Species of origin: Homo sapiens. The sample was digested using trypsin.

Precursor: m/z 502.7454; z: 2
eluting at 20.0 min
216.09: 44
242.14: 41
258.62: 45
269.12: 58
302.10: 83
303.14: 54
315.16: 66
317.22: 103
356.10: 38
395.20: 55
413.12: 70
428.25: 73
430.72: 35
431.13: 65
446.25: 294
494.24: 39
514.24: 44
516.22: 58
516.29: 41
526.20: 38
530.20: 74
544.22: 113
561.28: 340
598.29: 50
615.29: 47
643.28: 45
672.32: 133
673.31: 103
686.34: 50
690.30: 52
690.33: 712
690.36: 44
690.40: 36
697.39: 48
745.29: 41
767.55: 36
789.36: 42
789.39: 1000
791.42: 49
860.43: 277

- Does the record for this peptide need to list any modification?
  Yes, specifically carbamidomethylation on the N-terminus.

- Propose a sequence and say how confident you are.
  (cam)-SAVEDEGLK
Confidence in the match: 85%

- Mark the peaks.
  [(216.09, "b(2)"), (302.10, "int DEG"), (315.16, "b(3)"), (317.22, "y(3)"), (395.20, "y(7)++"), (428.25, "y(4)-H2O"), (430.72, "y(8)++"), (446.25, "y(4)"), (561.28, "y(5)"), (672.32, "y(6)-H2O"), (673.31, "y(6)-NH3"), (690.33, "y(6)"), (745.29, "b(7)"), (789.39, "y(7)"), (860.43, "y(8)")]

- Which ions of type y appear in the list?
  y3, y4, y5, y6, y7 and y8.

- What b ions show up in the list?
  b2, b3 and b7.

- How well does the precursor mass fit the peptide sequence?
  The calculated m/z is 502.7484, so the error is -5.9 ppm.

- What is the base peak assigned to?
  Peak m/z 789.39 -> y(7): the last 7 residues (VEDEGLK), charge 1+.